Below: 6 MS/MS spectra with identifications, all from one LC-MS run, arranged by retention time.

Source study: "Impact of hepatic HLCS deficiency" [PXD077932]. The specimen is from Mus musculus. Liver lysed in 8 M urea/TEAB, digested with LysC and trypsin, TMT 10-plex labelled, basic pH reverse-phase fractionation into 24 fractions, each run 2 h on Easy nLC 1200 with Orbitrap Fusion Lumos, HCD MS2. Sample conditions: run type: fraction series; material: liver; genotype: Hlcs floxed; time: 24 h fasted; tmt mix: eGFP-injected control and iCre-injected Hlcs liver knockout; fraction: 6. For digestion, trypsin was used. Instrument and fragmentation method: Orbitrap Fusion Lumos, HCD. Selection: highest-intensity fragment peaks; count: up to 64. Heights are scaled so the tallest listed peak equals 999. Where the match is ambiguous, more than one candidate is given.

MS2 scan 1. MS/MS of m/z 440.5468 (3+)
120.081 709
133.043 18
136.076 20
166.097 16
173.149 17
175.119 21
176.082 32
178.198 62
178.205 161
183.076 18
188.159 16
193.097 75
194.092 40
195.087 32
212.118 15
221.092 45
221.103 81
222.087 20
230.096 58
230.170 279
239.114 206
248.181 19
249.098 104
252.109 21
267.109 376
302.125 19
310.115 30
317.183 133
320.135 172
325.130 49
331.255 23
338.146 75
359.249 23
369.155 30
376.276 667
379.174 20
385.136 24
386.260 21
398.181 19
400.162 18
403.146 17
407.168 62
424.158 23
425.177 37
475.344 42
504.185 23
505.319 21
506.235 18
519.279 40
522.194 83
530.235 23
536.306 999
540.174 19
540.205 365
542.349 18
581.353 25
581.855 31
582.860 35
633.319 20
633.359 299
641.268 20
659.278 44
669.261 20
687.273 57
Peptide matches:
- HEASDFPC(cam)K(tmt), probability 0.99
Bond coverage: 7 of 8
Labelled peaks:
120.081 709 immonium F
133.043 18 immonium C(cam)
136.076 20 ?
166.097 16 ?
173.149 17 ?
175.119 21 ?
176.082 32 ?
178.198 62 ?
178.205 161 ?
183.076 18 ?
188.159 16 ?
193.097 75 ?
194.092 40 ?
195.087 32 ?
212.118 15 ?
221.092 45 ?
221.103 81 ?
222.087 20 ?
230.096 58 ?
230.170 279 whole tag
239.114 206 a2
248.181 19 ?
249.098 104 b2-H2O
252.109 21 ?
267.109 376 b2
302.125 19 ?
310.115 30 ?
317.183 133 y3^2
320.135 172 b3-H2O
325.130 49 ?
331.255 23 ?
338.146 75 b3
359.249 23 y1-NH3
369.155 30 ?
376.276 667 y1
379.174 20 ?
385.136 24 ?
386.260 21 ?
398.181 19 ?
400.162 18 ?
403.146 17 int(EASD)
407.168 62 b4-H2O
424.158 23 ?
425.177 37 b4
475.344 42 ?
504.185 23 ?
505.319 21 ?
506.235 18 ?
519.279 40 y2-NH3
522.194 83 b5-H2O
530.235 23 ?
536.306 999 y2
540.174 19 ?
540.205 365 b5
542.349 18 ?
581.353 25 ?
581.855 31 ?
582.860 35 ?
633.319 20 ?
633.359 299 y3
641.268 20 ?
659.278 44 a6
669.261 20 b6-H2O
687.273 57 b6

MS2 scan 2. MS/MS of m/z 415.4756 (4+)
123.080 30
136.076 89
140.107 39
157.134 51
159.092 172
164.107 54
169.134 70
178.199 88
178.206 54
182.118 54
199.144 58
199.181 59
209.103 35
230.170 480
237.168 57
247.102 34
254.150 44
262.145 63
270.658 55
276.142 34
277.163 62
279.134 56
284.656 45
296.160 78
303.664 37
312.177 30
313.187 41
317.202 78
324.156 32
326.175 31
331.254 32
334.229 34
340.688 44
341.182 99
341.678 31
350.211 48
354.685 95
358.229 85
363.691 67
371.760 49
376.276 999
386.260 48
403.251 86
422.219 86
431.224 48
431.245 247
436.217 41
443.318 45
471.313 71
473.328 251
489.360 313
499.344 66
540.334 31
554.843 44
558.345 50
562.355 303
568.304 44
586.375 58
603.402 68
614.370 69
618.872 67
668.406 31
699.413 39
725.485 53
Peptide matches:
- (tmt)-SNHTGYAHWK(tmt), probability 0.99
Bond coverage: 7 of 9
Labelled peaks:
123.080 30 ?
136.076 89 immonium Y
140.107 39 ?
157.134 51 ?
159.092 172 immonium W
164.107 54 ?
169.134 70 ?
178.199 88 ?
178.206 54 ?
182.118 54 ?
199.144 58 ?
199.181 59 ?
209.103 35 int(AH)
230.170 480 whole tag
237.168 57 ?
247.102 34 ?
254.150 44 ?
262.145 63 ?
270.658 55 ?
276.142 34 b3-NH3^2
277.163 62 ?
279.134 56 ?
284.656 45 b3^2
296.160 78 ?
303.664 37 ?
312.177 30 ?
313.187 41 ?
317.202 78 b1
324.156 32 ?
326.175 31 b4-H2O^2
331.254 32 ?
334.229 34 ?
340.688 44 ?
341.182 99 ?
341.678 31 ?
350.211 48 y3^2
354.685 95 b5-H2O^2
358.229 85 ?
363.691 67 b5^2
371.760 49 ?
376.276 999 y1
386.260 48 ?
403.251 86 a2
422.219 86 ?
431.224 48 ?
431.245 247 b2
436.217 41 b6-H2O^2
443.318 45 ?
471.313 71 ?
473.328 251 ?
489.360 313 ?
499.344 66 ?
540.334 31 ?
554.843 44 ?
558.345 50 ?
562.355 303 y2
568.304 44 b3
586.375 58 ?
603.402 68 ?
614.370 69 ?
618.872 67 ?
668.406 31 ?
699.413 39 y3
725.485 53 ?

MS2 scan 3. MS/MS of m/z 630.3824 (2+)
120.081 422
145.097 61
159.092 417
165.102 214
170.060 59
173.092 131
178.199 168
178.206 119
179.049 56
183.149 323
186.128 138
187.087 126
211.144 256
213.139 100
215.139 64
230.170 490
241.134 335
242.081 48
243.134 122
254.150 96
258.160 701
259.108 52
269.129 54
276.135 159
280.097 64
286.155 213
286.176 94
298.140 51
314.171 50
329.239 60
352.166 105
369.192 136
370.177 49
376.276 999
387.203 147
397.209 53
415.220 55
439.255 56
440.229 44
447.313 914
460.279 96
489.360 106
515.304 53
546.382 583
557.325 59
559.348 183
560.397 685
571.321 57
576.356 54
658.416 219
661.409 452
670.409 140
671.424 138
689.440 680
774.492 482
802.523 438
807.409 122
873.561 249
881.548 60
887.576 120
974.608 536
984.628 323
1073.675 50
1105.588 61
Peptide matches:
- WVTALELAK(tmt), probability 0.99
Bond coverage: 8 of 8
Labelled peaks:
120.081 422 ?
145.097 61 int(TA-CO)
159.092 417 immonium W
165.102 214 ?
170.060 59 ?
173.092 131 int(TA)
178.199 168 ?
178.206 119 ?
179.049 56 ?
183.149 323 ?
186.128 138 ?
187.087 126 ?
211.144 256 ?
213.139 100 ?
215.139 64 int(LE-CO)
230.170 490 whole tag
241.134 335 ?
242.081 48 ?
243.134 122 int(LE)
254.150 96 ?
258.160 701 a2
259.108 52 ?
269.129 54 ?
276.135 159 ?
280.097 64 ?
286.155 213 b2
286.176 94 int(TAL)
298.140 51 ?
314.171 50 int(ALE)
329.239 60 ?
352.166 105 ?
369.192 136 b3-H2O
370.177 49 ?
376.276 999 y1
387.203 147 b3
397.209 53 ?
415.220 55 int(TALE)
439.255 56 ?
440.229 44 b4-H2O
447.313 914 y2
460.279 96 ?
489.360 106 ?
515.304 53 ?
546.382 583 ?
557.325 59 ?
559.348 183 ?
560.397 685 y3
571.321 57 b5
576.356 54 ?
658.416 219 ?
661.409 452 ?
670.409 140 ?
671.424 138 y4-H2O
689.440 680 y4
774.492 482 ?
802.523 438 y5
807.409 122 ?
873.561 249 y6
881.548 60 ?
887.576 120 ?
974.608 536 y7
984.628 323 ?
1073.675 50 y8
1105.588 61 ?

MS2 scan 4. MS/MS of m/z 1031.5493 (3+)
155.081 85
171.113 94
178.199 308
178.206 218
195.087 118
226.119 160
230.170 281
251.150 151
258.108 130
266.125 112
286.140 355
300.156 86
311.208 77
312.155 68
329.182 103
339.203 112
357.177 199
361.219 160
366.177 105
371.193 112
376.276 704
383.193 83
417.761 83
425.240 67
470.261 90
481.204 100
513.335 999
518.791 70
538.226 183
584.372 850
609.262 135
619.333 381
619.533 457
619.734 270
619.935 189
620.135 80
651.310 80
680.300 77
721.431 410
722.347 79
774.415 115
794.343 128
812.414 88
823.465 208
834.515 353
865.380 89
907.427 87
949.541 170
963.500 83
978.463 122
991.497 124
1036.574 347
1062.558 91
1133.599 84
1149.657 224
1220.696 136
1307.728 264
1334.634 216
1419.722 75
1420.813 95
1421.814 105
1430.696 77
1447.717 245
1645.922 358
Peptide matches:
- VADALANAAGHLDDLPGALSALSDLHAHK(tmt), probability 0.99
Bond coverage: 18 of 28
Labelled peaks:
155.081 85 int(PG)
171.113 94 b2
178.199 308 ?
178.206 218 ?
195.087 118 int(GH)
226.119 160 int(PGA)
230.170 281 whole tag
251.150 151 int(HL)
258.108 130 int(ADA)
266.125 112 int(AGH)
286.140 355 b3
300.156 86 int(DAL)
311.208 77 ?
312.155 68 ?
329.182 103 a4
339.203 112 int(LPGA)
357.177 199 b4
361.219 160 y4^2
366.177 105 int(HLD)
371.193 112 int(ADAL)
376.276 704 y1
383.193 83 int(DLPG)
417.761 83 y5^2
425.240 67 ?
470.261 90 b5
481.204 100 int(HLDD)
513.335 999 y2
518.791 70 y7^2
538.226 183 ?
584.372 850 y3
609.262 135 ?
619.333 381 ?
619.533 457 ?
619.734 270 ?
619.935 189 ?
620.135 80 ?
651.310 80 ?
680.300 77 ?
721.431 410 y4
722.347 79 ?
774.415 115 ?
794.343 128 ?
812.414 88 ?
823.465 208 y14^2
834.515 353 y5
865.380 89 ?
907.427 87 ?
949.541 170 y6
963.500 83 a11
978.463 122 ?
991.497 124 b11
1036.574 347 y7
1062.558 91 ?
1133.599 84 ?
1149.657 224 y8
1220.696 136 y9
1307.728 264 y10
1334.634 216 b14
1419.722 75 a15
1420.813 95 y11
1421.814 105 y11 M+1
1430.696 77 b15-NH3
1447.717 245 b15
1645.922 358 y14

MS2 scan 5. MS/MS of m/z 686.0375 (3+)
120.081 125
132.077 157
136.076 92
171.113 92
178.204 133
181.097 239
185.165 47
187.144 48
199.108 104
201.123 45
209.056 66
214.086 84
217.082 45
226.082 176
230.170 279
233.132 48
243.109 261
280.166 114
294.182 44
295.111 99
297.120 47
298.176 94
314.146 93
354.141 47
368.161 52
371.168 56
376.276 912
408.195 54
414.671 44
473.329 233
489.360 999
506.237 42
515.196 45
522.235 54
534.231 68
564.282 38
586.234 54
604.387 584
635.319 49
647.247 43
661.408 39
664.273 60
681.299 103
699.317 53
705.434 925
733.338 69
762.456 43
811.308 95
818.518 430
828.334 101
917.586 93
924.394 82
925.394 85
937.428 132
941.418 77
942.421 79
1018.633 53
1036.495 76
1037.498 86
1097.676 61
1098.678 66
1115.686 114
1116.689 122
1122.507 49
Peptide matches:
- NQAGYFM(ox)LPTVITDIK(tmt), probability 0.99
Bond coverage: 14 of 15
Labelled peaks:
120.081 125 immonium F
132.077 157 ?
136.076 92 immonium Y
171.113 92 int(PT-CO)
178.204 133 ?
181.097 239 int(PT-H2O)
185.165 47 ?
187.144 48 ?
199.108 104 int(PT)
201.123 45 int(TV)
209.056 66 ?
214.086 84 ?
217.082 45 int(TD)
226.082 176 b2-NH3
230.170 279 whole tag
233.132 48 ?
243.109 261 b2
280.166 114 int(PTV-H2O)
294.182 44 y3-NH3^2
295.111 99 int(FM(ox))
297.120 47 b3-NH3
298.176 94 int(PTV)
314.146 93 b3
354.141 47 b4-NH3
368.161 52 int(GYF)
371.168 56 b4
376.276 912 y1
408.195 54 int(FM(ox)L)
414.671 44 ?
473.329 233 ?
489.360 999 y2
506.237 42 a5
515.196 45 int(GYFM(ox))
522.235 54 ?
534.231 68 b5
564.282 38 ?
586.234 54 ?
604.387 584 y3
635.319 49 ?
647.247 43 ?
661.408 39 ?
664.273 60 b6-NH3
681.299 103 b6
699.317 53 ?
705.434 925 y4
733.338 69 ?
762.456 43 ?
811.308 95 b7-NH3
818.518 430 y5
828.334 101 b7
917.586 93 y6
924.394 82 b8-NH3
925.394 85 b8-NH3 M+1
937.428 132 ?
941.418 77 b8
942.421 79 b8 M+1
1018.633 53 y7
1036.495 76 ?
1037.498 86 ?
1097.676 61 y8-H2O
1098.678 66 y8-H2O M+1
1115.686 114 y8
1116.689 122 y8 M+1
1122.507 49 ?

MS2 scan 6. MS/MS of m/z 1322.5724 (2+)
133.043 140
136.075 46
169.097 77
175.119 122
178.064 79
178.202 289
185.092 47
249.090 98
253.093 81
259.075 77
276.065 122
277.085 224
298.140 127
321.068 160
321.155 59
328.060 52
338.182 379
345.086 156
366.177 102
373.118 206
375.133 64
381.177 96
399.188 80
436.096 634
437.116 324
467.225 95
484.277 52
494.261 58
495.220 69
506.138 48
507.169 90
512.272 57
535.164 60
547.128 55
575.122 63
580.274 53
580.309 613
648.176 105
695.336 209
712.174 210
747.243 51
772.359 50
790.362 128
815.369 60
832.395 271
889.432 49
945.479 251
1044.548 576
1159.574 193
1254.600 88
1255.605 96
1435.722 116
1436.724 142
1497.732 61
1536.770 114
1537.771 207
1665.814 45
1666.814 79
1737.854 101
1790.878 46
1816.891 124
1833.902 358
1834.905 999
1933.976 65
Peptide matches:
- M(ox)EC(cam)C(cam)DVPAETLYDVLHDIEYR, probability 0.99
Bond coverage: 16 of 20
Labelled peaks:
133.043 140 immonium C(cam)
136.075 46 immonium Y
169.097 77 int(PA)
175.119 122 y1
178.064 79 ?
178.202 289 ?
185.092 47 ?
249.090 98 a2
253.093 81 int(HD)
259.075 77 b2-H2O
276.065 122 int(C(cam)D)
277.085 224 b2
298.140 127 int(PAE)
321.068 160 int(C(cam)C(cam))
321.155 59 y2-NH3
328.060 52 ?
338.182 379 y2
345.086 156 ?
366.177 102 int(LHD)
373.118 206 b3-CH4SO
375.133 64 int(C(cam)DV)
381.177 96 ?
399.188 80 int(PAET)
436.096 634 int(C(cam)C(cam)D)
437.116 324 b3
467.225 95 y3
484.277 52 ?
494.261 58 ?
495.220 69 int(HDIE)
506.138 48 ?
507.169 90 ?
512.272 57 int(PAETL)
535.164 60 int(C(cam)C(cam)DV)
547.128 55 ?
575.122 63 ?
580.274 53 ?
580.309 613 y4
648.176 105 b5-CH4SO
695.336 209 y5
712.174 210 b5
747.243 51 b6-CH4SO
772.359 50 ?
790.362 128 ?
815.369 60 y6-NH3
832.395 271 y6
889.432 49 ?
945.479 251 y7
1044.548 576 y8
1159.574 193 y9
1254.600 88 ?
1255.605 96 ?
1435.722 116 y11
1436.724 142 y11 M+1
1497.732 61 ?
1536.770 114 y12
1537.771 207 y12 M+1
1665.814 45 y13
1666.814 79 y13 M+1
1737.854 101 ?
1790.878 46 ?
1816.891 124 y15-NH3
1833.902 358 y15
1834.905 999 ?
1933.976 65 ?